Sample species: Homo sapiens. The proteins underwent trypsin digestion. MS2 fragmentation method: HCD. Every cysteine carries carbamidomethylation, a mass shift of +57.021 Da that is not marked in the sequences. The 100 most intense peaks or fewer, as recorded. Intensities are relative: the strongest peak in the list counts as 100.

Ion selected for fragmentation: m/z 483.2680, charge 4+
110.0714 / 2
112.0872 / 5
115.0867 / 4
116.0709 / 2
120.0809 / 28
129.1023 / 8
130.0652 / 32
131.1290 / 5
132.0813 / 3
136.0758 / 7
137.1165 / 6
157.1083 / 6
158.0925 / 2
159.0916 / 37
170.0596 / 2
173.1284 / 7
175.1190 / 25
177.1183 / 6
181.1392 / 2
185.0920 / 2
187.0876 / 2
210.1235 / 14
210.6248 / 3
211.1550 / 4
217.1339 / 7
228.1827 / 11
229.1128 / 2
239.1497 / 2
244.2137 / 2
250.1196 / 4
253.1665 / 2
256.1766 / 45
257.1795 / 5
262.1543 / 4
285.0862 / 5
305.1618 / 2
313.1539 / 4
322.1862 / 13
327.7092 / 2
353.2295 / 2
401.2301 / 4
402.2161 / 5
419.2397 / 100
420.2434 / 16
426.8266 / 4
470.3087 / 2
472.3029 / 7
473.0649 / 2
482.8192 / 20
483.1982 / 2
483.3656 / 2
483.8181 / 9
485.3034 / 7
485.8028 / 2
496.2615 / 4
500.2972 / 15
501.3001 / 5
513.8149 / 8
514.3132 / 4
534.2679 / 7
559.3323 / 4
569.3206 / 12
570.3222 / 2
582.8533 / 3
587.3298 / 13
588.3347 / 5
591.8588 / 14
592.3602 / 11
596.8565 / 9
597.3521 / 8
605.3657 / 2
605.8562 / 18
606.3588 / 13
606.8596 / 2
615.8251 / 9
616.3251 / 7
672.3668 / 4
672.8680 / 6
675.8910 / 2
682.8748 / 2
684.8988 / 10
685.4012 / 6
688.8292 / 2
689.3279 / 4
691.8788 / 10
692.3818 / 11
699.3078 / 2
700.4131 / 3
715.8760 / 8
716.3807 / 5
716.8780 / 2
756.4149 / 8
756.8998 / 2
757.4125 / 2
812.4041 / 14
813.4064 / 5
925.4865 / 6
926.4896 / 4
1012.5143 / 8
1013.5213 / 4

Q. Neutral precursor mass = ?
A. First m/z − 1.00728, then × 4: 1929.043 Da.

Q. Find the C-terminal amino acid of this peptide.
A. The residue is arginine (R).

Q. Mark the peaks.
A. 175.12 is y_1, 322.19 is y_2, 419.24 is y_3, 210.12 is y_3++, 534.27 is y_4, 615.83 is y_10++, 672.37 is y_11++, 715.88 is y_12++, 256.18 is b_2, 353.23 is b_3, 177.12 is b_3++, 500.30 is b_4, 587.33 is b_5, 700.41 is b_6, 485.30 is b_8++, 513.81 is b_9++, 605.86 is b_11++, 756.41 is b_13++, 157.11 is y_1-H2O, 158.09 is y_1-NH3, 305.16 is y_2-NH3, 401.23 is y_3-H2O, 402.22 is y_3-NH3, 239.15 is b_2-NH3, 120.08 is b_2-NH3++, 569.32 is b_5-H2O, 596.86 is b_11-H2O++, 228.18 is a_2, 472.30 is a_4, 559.33 is a_5, 185.09 is int PS, 470.31 is int SLLR, 112.09 is Imm-R-NH3, 159.09 is Imm-W, 210.62 is y_3++ isotope, 257.18 is b_2 isotope, 420.24 is y_3 isotope, 485.80 is b_8++ isotope, 501.30 is b_4 isotope, 514.31 is b_9++ isotope, 570.32 is b_5-H2O isotope, 588.33 is b_5 isotope, 606.36 is b_11++ isotope, 606.86 is b_11++ 2nd isotope, 616.33 is y_10++ isotope, 672.87 is y_11++ isotope, 716.38 is y_12++ isotope, 716.88 is y_12++ 2nd isotope

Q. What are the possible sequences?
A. RVPFSLLRGPSWDPFR, high, 99%